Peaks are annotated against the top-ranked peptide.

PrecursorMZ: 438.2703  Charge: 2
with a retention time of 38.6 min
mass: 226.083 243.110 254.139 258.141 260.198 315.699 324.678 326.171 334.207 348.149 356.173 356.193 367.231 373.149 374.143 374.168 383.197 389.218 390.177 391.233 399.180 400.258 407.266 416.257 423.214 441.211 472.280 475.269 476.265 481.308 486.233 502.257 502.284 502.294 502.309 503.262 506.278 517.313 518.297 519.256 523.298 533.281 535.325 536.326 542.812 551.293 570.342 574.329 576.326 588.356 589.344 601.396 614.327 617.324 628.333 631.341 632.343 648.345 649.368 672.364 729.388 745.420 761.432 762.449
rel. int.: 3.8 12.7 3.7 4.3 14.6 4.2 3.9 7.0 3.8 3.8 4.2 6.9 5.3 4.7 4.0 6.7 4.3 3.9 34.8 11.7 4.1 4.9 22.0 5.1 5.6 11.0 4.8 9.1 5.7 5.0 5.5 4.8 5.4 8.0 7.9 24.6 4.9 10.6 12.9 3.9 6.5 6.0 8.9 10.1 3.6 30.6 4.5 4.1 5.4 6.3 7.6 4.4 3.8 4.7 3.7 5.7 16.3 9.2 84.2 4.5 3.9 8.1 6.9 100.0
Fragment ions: 243.110 is NQ internal, 260.198 is y2, 356.193 is LNQ internal, 389.218 is QFI internal, 390.177 is NQF internal, 407.266 is y3, 503.262 is LNQF internal, 517.313 is y4-H2O, 518.297 is y4-NH3, 535.325 is y4, 632.343 is y5-NH3, 649.368 is y5, 745.420 is y6-NH3, 762.449 is y6
Peptide: ILNQFIK
Conf.: confident
Mods: none; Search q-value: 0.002; Protein match: N-succinylornithine carbamoyltransferase (argF', A0A412ZH87)

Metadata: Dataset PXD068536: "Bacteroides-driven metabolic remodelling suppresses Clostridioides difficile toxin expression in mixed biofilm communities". The sample material stems from Phocaeicola dorei CL02T00C15. The study asks how Bacteroides species change Clostridioides difficile toxin expression in mixed biofilms. Proteomics compares Phocaeicola (Bacteroides) dorei biofilms grown alone with biofilms co-cultured with C. difficile, three biological replicates each. The sample: strain: CL02T00C15; medium: SAB+ broth. Protein digestion was performed with trypsin. Acquired on timsTOF Pro.